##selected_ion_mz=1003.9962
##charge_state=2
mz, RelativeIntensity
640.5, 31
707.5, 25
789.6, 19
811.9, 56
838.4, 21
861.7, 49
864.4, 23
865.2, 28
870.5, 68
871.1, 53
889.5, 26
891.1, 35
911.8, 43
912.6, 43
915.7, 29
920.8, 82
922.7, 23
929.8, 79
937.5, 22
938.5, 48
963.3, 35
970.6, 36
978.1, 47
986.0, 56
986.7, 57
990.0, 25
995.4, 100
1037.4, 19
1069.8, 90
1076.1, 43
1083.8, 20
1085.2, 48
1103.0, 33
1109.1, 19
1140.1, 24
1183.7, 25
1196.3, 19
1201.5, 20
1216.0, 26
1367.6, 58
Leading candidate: no reliable match
Measured neutral mass: 2005.978 Da

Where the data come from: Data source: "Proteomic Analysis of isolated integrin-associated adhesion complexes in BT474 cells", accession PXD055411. This sample is of Homo sapiens origin. Acquired on LTQ FT. Expect fragment mass errors of up to 0.5 m/z.